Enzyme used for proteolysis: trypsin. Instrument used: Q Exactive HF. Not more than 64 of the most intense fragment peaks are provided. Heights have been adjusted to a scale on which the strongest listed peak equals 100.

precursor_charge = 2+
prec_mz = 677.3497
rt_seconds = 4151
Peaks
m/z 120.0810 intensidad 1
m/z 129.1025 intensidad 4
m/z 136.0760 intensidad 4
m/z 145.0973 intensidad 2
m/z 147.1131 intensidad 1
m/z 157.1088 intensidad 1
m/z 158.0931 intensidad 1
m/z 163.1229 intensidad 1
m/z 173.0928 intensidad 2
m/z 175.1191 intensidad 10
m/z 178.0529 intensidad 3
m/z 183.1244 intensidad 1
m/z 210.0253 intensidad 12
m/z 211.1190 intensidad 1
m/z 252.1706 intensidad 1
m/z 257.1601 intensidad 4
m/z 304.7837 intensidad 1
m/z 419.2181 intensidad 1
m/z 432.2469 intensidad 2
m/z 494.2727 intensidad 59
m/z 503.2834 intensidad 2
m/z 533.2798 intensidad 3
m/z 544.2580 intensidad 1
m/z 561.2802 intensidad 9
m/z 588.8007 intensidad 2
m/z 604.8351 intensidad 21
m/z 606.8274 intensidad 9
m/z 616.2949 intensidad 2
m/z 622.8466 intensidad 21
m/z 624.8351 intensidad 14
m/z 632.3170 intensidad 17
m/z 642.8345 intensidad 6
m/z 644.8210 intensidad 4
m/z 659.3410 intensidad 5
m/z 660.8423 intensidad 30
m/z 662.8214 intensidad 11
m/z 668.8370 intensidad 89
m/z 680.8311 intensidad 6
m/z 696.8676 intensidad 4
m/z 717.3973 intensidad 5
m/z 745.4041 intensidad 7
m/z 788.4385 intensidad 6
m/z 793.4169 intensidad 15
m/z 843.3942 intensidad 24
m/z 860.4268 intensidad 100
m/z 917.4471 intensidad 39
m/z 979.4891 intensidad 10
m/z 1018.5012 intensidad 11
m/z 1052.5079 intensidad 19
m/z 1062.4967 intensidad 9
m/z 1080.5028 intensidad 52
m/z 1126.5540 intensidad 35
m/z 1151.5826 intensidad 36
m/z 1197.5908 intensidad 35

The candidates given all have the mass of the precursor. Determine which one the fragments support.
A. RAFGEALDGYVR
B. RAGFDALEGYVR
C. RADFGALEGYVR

The answer is A, RAFGEALDGYVR.

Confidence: confident, 99%
Interpreted peaks:
860.4268: b_8
668.8370: precursor-NH3++
494.2727: y_4
1080.5028: b_10
917.4471: b_9
1126.5540: y_10
1197.5908: y_11
843.3942: b_8-NH3
632.3170: b_6
793.4169: y_7
979.4891: y_9
175.1191: y_1
1062.4967: b_10-H2O
561.2802: b_5
745.4041: b_7
136.0760: imm(Y)
257.1601: y_2-NH3
533.2798: a_5
544.2580: b_5-NH3
157.1088: y_1-H2O
158.0931: y_1-NH3
211.1190: b_2-NH3
120.0810: imm(F)